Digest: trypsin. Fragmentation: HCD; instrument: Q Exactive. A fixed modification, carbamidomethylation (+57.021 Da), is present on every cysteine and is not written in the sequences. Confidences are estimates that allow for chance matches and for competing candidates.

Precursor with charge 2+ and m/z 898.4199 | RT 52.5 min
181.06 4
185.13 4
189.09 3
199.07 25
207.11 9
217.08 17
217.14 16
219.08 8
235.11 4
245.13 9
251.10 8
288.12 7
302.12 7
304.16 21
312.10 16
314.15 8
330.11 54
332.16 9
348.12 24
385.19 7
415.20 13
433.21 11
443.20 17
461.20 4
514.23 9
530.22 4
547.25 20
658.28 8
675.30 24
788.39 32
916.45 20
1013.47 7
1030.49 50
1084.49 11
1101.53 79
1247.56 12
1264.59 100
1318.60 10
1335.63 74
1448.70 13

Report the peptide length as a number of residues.
The peptide is 15 residues long.

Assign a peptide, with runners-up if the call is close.
ESMLAYANQLQNEER, 0.99

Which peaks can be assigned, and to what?
185.13 -> int(LA) | 189.09 -> a_2 | 199.07 -> b_2-H2O | 207.11 -> int(AY-CO) | 217.08 -> b_2 | 217.14 -> int(ML-CO) | 219.08 -> int(SM) | 235.11 -> int(AY) | 245.13 -> int(ML) | 304.16 -> y_2 | 314.15 -> int(ANQ) | 330.11 -> b_3-H2O | 332.16 -> int(SML) | 348.12 -> b_3 | 433.21 -> y_3 | 443.20 -> b_4-H2O | 461.20 -> b_4 | 514.23 -> b_5-H2O | 530.22 -> y_4-NH3 | 547.25 -> y_4 | 658.28 -> y_5-NH3 | 675.30 -> y_5 | 788.39 -> y_6 | 916.45 -> y_7 | 1013.47 -> y_8-NH3 | 1030.49 -> y_8 | 1084.49 -> y_9-NH3 | 1101.53 -> y_9 | 1247.56 -> y_10-NH3 | 1264.59 -> y_10 | 1318.60 -> y_11-NH3 | 1335.63 -> y_11 | 1448.70 -> y_12